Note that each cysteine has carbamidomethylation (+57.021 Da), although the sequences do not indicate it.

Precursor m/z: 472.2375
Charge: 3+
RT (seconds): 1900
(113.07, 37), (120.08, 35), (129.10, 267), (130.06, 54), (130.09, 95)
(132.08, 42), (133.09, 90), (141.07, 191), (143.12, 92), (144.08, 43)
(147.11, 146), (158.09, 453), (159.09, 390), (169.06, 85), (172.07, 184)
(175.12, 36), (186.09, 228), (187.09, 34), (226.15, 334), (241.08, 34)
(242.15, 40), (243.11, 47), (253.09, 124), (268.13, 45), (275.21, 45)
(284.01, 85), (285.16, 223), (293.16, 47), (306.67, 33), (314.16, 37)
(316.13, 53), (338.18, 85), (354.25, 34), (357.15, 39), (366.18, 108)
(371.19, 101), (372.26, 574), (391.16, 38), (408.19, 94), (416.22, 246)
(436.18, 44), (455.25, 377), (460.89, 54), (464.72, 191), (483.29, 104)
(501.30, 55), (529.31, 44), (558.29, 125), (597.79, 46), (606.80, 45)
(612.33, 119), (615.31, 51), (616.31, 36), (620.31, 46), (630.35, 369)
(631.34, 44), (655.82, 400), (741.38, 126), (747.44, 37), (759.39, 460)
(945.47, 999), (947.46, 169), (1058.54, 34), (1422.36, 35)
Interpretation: NANGIWEEEPKK (confidence 99%)
Mods: none
Formula: C62H95N17O21
Calculated monoisotopic mass: 1413.6888 Da
Mass error: +1.3 ppm
Bond coverage: 10 of 11
Observed mass: 1413.691 Da
Order taken from the database: N1-A2
Fragment assignments: 129.10 = y1-H2O; 130.09 = y1-NH3; 144.08 = internal NG-CO; 147.11 = y1; 158.09 = a2; 159.09 = immonium W; 169.06 = b2-NH3; 172.07 = internal NG; 186.09 = b2; 226.15 = internal PK; 242.15 = y4-H2O 2+; 243.11 = internal ANG; 275.21 = y2; 285.16 = internal NGI; 306.67 = y5-H2O 2+; 316.13 = internal WE; 354.25 = y3-H2O; 357.15 = b4; 371.19 = y6-H2O 2+; 372.26 = y3; 464.72 = y7-NH3 2+; 483.29 = y4-H2O; 501.30 = y4; 558.29 = y9 2+; 606.80 = y10-NH3 2+; 612.33 = y5-H2O; 615.31 = y10 2+; 630.35 = y5; 741.38 = y6-H2O; 759.39 = y6; 945.47 = y7; 1058.54 = y8

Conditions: Derived from Homo sapiens. Tandem mass spectra were obtained by HCD.